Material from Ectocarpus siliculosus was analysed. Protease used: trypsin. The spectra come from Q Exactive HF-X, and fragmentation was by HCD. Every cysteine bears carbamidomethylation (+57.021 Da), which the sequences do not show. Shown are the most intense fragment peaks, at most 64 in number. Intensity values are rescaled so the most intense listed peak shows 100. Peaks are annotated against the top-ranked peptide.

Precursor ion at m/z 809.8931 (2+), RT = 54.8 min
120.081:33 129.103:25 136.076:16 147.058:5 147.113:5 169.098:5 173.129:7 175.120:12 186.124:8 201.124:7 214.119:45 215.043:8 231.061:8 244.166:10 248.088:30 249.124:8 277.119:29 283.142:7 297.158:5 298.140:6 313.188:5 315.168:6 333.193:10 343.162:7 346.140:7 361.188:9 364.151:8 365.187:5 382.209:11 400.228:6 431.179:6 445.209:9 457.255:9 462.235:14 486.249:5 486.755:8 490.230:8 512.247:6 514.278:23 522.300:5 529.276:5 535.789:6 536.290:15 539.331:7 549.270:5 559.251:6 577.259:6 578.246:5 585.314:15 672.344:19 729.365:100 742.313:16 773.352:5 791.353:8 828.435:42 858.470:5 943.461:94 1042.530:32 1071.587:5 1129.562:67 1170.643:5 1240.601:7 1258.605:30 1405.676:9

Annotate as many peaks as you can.
175.12: y1
400.23: y3
457.26: y4
514.28: y5
585.31: y6
672.34: y7
729.37: y8
365.19: y8(2+)
828.44: y9
943.46: y10
1042.53: y11
1129.56: y12
1258.61: y13
1405.68: y14
214.12: b3
361.19: b4
490.23: b5
577.26: b6
791.35: b8
1240.60: y13-18
559.25: b6-18
773.35: b8-18
186.12: a3
333.19: a4
462.24: a5
549.27: a6
249.12: int FE-28
277.12: int FE
283.14: int GPQ
315.17: int VGSA
346.14: int FES-18
364.15: int FES
431.18: int ESVD
120.08: immonium F

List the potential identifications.
GGVFESVDVGSAGGPQR - very high, 99%

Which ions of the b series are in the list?
b3, b4, b5, b6 and b8.

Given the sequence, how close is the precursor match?
From the calculated m/z, 809.8946, an error of -1.9 ppm follows.